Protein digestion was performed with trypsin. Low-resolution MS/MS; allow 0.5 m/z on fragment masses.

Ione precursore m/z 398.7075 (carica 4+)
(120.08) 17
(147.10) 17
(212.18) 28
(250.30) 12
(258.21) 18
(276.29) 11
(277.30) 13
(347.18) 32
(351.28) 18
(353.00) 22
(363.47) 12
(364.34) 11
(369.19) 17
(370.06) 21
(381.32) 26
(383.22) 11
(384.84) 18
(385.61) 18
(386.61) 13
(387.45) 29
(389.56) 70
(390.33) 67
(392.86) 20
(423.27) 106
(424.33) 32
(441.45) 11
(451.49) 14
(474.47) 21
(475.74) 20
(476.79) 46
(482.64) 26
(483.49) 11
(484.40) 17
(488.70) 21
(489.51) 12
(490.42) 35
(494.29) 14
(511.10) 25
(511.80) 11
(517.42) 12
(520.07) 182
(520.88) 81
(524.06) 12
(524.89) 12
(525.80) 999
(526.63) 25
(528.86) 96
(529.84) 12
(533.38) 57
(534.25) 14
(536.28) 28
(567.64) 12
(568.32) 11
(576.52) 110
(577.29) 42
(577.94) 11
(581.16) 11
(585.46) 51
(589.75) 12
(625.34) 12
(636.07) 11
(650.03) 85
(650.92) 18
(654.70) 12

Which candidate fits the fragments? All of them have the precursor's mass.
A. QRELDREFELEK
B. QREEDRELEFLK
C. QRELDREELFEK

Answer C: QRELDREELFEK. In terms of matched b and y ions, the counts are 9 for A, 10 for B and 15 for C.

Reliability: almost certain, 99%
Marked peaks: y3 +FEK at 423.27, y3(2+) at 212.18, y4 +L at 536.28, y7(2+) +REE at 475.74, y8(2+) +D at 533.38, b8(2+) at 528.86, b9(2+) +L at 585.46, b9-H2O(2+) at 576.52, b10-H2O(2+) at 650.03, y3 13C at 424.33